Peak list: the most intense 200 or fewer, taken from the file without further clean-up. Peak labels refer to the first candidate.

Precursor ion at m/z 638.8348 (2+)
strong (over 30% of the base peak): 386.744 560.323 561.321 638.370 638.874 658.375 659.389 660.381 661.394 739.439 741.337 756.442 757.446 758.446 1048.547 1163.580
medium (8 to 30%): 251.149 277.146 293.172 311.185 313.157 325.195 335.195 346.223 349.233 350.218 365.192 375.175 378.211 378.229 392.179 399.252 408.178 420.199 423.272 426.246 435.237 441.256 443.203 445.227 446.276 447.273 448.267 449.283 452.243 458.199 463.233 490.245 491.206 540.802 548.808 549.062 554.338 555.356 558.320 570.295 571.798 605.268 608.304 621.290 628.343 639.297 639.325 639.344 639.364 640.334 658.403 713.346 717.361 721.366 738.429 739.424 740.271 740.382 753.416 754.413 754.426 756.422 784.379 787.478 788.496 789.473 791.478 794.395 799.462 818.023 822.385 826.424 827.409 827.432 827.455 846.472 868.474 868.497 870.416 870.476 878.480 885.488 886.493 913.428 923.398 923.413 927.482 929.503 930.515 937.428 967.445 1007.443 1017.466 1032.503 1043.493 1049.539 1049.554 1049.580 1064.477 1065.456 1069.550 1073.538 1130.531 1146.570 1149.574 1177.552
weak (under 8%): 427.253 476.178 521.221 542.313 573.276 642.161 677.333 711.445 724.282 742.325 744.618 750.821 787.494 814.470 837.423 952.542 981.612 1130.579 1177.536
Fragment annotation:
392.179,b(3)
521.221,b(4)
542.313,y(4)-H2O
560.323,y(4)
573.276,y(9)-H2O++
659.389,y(5)
717.361,b(6)
756.442,y(6)
868.474,y(7)-NH3
885.488,y(7)
1048.547,y(8)
1049.554,y(8) iso1
1130.531,b(9)
1146.570,y(9)-NH3
1163.580,y(9)
Assignment: IDYEPVHLYK - very likely
Modifications: none
Formula: C61H89N13O17
Mass error: +4.0 ppm
Explained intensity: 14%
Backbone bonds with an ion: 7 of 9
Source protein: 5'-nucleotidase domain-containing protein 3 (NT5DC3, Q86UY8)
Observed mass: 1275.655 Da
Cleavage: one end was not made by the enzyme

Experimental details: The sample originates from Homo sapiens. Experimental condition: material: cerebral cortex; clinical group: Alzheimer disease; extract: sarkosyl-insoluble fraction. Digestion enzyme: trypsin. Measured on timsTOF Pro.